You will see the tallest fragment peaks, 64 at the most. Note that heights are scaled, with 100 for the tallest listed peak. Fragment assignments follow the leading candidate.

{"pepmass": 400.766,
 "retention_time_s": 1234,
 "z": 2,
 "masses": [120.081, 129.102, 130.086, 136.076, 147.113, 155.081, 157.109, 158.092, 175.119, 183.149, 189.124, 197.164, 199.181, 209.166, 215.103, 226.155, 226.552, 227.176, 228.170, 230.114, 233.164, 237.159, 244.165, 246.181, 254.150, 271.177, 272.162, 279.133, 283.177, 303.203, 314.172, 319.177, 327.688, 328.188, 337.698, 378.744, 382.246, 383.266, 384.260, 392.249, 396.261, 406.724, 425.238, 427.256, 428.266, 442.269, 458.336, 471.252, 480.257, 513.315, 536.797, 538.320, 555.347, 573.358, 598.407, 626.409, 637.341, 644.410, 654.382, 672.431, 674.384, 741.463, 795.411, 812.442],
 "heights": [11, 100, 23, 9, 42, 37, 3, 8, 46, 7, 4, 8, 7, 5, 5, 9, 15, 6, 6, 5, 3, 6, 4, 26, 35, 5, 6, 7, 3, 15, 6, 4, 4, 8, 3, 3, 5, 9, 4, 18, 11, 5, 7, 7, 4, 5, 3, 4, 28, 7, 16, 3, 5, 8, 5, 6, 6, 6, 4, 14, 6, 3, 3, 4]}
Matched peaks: y1-H2O at 129.102; y1-NH3 at 130.086; y1 at 147.113; b2 at 228.170; y2 at 246.181; internal VDV at 314.172; internal DVI at 328.188; p-NH3++ at 392.249; b4-NH3 at 425.238; internal VDVI at 427.256; b4 at 442.269; y4 at 458.336; b5-NH3 at 538.320; b5 at 555.347; y5 at 573.358; y6 at 672.431
What it could be:
1. KVDVIVK 0.99
Share of listed intensity explained: 40%; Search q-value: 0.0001; Taxon: Fervidobacterium pennivorans; Order not shown by the fragments: none

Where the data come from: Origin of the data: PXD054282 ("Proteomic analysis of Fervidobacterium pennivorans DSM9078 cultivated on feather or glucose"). The sample was prepared from Fervidobacterium pennivorans DSM 9078. Sample details: strain: DSM 9078; genome: CP003260. Proteins were proteolysed with trypsin. Mass spectrometer used: Orbitrap Exploris 480.